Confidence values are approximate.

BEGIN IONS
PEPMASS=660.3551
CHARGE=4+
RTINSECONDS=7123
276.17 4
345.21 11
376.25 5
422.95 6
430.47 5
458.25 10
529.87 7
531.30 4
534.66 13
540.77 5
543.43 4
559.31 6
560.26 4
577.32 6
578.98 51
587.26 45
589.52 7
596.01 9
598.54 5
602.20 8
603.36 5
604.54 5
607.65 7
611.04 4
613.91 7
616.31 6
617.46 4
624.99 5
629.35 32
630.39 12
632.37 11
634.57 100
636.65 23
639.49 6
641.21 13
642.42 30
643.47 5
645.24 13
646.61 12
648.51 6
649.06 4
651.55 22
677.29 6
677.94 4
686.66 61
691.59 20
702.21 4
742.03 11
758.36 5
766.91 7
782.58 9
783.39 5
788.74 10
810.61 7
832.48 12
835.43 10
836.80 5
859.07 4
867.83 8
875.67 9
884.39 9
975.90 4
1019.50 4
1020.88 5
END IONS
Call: no reliable match
Neutral mass: 2637.391 Da

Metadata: Sample source (organism): Mus musculus. Sample conditions: strain: C57BL/6J background; material: hippocampus; time: postnatal day 20; extract: total proteome (phospho-enrichment flow-through), high-pH reversed-phase fraction; tmt mix: 5 control and 5 Ndr1/2 double knockout hippocampi; fraction: high-pH fraction 4. The sample was digested using trypsin. Instrument: Orbitrap Eclipse; fragmentation: CID. MS2 resolution: low (0.5 m/z tolerance).